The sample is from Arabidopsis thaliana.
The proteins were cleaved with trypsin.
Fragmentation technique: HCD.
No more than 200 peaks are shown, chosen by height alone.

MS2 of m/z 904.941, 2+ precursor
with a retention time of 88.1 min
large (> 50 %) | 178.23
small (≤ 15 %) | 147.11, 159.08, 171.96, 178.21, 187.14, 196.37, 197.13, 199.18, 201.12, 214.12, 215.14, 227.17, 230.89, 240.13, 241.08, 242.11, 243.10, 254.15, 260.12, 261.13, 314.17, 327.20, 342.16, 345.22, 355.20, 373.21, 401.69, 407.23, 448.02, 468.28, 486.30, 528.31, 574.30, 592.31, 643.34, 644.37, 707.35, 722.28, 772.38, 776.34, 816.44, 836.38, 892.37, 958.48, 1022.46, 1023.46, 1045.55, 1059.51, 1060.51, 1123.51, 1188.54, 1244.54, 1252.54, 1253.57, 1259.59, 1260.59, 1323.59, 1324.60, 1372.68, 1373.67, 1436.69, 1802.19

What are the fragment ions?
* 147.11 = y1
* 159.08 = b2
* 242.11 = b3-H2O
* 260.12 = b3
* 261.13 = b3 M+1
* 355.20 = b4-H2O
* 373.21 = b4
* 407.23 = y3
* 468.28 = b5-H2O
* 486.30 = b5
* 528.31 = y5-CH4SO
* 592.31 = y5
* 643.34 = y6-CH4SO
* 772.38 = y7-CH4SO
* 836.38 = y7
* 1022.46 = y8
* 1023.46 = y8 M+1
* 1059.51 = y9-CH4SO
* 1123.51 = y9
* 1252.54 = y10
* 1259.59 = y11-CH4SO
* 1260.59 = y11-CH4SO M+1
* 1323.59 = y11
* 1324.60 = y11 M+1
* 1372.68 = y12-CH4SO
* 1373.67 = y12-CH4SO M+1
* 1436.69 = y12

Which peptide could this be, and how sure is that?
- TGTIIAETWEDGQM[Oxidation]LK (confidence 99%)